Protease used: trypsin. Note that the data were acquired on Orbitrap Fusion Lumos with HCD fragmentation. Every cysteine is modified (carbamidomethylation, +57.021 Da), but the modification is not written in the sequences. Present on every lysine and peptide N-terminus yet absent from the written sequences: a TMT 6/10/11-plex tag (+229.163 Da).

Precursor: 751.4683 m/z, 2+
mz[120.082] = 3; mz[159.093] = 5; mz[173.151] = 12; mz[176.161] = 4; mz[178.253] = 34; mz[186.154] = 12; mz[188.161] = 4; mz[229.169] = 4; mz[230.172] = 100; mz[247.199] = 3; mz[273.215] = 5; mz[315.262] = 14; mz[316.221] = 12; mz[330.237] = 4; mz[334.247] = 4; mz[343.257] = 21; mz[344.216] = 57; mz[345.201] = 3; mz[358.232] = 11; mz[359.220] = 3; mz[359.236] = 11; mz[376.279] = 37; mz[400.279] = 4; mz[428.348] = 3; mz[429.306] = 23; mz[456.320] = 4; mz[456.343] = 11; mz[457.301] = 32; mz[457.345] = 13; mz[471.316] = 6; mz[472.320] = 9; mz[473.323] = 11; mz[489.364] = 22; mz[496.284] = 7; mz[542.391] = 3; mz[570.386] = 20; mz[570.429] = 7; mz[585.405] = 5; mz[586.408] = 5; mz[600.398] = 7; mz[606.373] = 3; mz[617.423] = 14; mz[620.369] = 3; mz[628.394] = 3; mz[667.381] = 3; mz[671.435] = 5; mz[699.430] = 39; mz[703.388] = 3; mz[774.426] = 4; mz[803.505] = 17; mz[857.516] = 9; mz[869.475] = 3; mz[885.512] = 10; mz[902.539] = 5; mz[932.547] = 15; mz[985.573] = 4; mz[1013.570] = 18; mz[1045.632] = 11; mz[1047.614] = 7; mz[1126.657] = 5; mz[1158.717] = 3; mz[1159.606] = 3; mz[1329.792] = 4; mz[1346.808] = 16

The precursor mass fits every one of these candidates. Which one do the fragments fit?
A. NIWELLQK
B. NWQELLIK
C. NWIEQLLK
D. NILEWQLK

The answer is NILEWQLK, option D.

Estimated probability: 99%
Fragment ions:
- y1+ +K, 376.279
- y2+ +L, 489.364
- y3+ +Q, 617.423
- y4+ +W, 803.505
- y5+ +E, 932.547
- y6+ +L, 1045.632
- y7+ +I, 1158.717
- b1+ +N, 344.216
- b2+ +I, 457.301
- b3+ +L, 570.386
- b4+ +E, 699.430
- b5+ +W, 885.512
- b6+ +Q, 1013.570
- b7+ +L, 1126.657
- y3-NH3+, 600.398
- a1+, 316.221
- a2+, 429.306
- a3+, 542.391
- a4+, 671.435
- a5+, 857.516
- a6+, 985.573
- Imm-W, 159.093
- tag ion, 230.172